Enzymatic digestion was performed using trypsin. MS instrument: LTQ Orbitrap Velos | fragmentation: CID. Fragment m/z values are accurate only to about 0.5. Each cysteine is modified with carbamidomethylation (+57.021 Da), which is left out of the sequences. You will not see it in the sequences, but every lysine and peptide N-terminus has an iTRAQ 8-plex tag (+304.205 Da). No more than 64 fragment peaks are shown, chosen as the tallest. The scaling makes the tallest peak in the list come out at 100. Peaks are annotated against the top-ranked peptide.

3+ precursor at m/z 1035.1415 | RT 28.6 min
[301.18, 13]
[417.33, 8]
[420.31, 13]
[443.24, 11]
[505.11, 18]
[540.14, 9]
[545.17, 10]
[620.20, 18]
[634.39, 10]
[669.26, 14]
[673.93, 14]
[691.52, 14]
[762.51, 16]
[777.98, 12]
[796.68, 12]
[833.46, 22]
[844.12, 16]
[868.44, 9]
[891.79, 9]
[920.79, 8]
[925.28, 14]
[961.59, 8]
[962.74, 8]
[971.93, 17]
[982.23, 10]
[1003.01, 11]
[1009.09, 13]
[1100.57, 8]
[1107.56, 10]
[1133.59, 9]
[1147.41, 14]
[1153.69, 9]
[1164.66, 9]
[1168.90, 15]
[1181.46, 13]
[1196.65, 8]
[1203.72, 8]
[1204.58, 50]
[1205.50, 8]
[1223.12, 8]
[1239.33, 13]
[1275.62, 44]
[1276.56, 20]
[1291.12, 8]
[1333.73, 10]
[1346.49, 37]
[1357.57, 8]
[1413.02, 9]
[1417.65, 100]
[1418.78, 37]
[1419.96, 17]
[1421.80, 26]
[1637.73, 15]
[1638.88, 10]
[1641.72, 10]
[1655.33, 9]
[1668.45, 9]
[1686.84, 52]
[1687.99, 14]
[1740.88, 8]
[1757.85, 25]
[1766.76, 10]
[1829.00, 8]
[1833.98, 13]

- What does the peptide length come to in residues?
  Its length is 33 residues.

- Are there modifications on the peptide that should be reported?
  No, none to report.

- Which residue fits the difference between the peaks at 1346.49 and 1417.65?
  Observed difference: 71.16. Matching residue: alanine (A). Residue mass: 71.04.

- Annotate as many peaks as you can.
  y5 at 505.11; y6 at 634.39; y13 at 1147.41; y19 at 1686.84; y19(2+) at 844.12; y20 at 1757.85; y26(2+) at 1100.57; b1 at 420.31; b3 at 620.20; b4 at 691.52; b6 at 833.46; b6(2+) at 417.33; b8 at 961.59; b10 at 1133.59; b13 at 1346.49; b14 at 1417.65; b30(2+) at 1357.57; b31(2+) at 1421.80; y32-18(2+) at 1333.73; b28-18(2+) at 1291.12; b5 or y8 at 762.51; y14 or b11 at 1204.58; y15 or b12 at 1275.62; b14 iso1 at 1418.78; y19 iso1 at 1687.99

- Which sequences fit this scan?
    DEAAAAAGGDAAAAPGEQAGGAGAEGAEGGESR, 99%

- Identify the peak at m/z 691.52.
  The m/z 691.52 peak is b4, meaning the first 4 residues (DEAA), charge 1+.

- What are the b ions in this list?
  b1, b3, b4, b6, b8, b10, b13, b14, b30 and b31.

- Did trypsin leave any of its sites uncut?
  Zero.